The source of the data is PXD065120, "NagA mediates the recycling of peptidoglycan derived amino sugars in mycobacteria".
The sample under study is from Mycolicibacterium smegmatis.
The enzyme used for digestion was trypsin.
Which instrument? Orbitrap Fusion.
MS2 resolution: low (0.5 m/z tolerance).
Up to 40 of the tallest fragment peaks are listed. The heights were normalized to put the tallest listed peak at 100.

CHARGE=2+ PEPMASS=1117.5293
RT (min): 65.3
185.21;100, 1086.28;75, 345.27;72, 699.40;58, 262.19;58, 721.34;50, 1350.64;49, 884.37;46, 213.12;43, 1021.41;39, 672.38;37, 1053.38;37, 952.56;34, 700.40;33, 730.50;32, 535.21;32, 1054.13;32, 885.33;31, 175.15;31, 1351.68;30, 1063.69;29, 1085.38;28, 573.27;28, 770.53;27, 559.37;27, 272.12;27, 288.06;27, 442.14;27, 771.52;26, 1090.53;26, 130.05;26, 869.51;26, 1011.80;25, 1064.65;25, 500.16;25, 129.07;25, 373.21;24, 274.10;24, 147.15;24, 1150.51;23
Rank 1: LVGDTGEIVSIEHYGESADDK
Reliability: high
Mods: none; Chemical formula: C95H148N24O38; Explained intensity: 44%; Backbone bonds with an ion: 10 of 20; Neutral mass: 2233.044 Da; Order not fixed by the main ion series: L1-V2, G3-E7, I8-V9, S10-I11, G15-E16, S17-D19
Ion assignments:
185.21;100 = a_2, 1086.28;75 = n/a, 345.27;72 = n/a, 699.40;58 = n/a, 262.19;58 = y_2, 721.34;50 = y_7, 1350.64;49 = y_12, 884.37;46 = y_8, 213.12;43 = b_2, 1021.41;39 = y_9, 672.38;37 = b_7, 1053.38;37 = n/a, 952.56;34 = n/a, 700.40;33 = n/a, 730.50;32 = n/a, 535.21;32 = y_5, 1054.13;32 = n/a, 885.33;31 = y_8 M+1, 175.15;31 = n/a, 1351.68;30 = y_12 M+1, 1063.69;29 = n/a, 1085.38;28 = n/a, 573.27;28 = n/a, 770.53;27 = n/a, 559.37;27 = n/a, 272.12;27 = n/a, 288.06;27 = n/a, 442.14;27 = n/a, 771.52;26 = n/a, 1090.53;26 = n/a, 130.05;26 = y_1-NH3, 869.51;26 = n/a, 1011.80;25 = y_19^2, 1064.65;25 = n/a, 500.16;25 = n/a, 129.07;25 = y_1-H2O, 373.21;24 = n/a, 274.10;24 = n/a, 147.15;24 = y_1, 1150.51;23 = y_10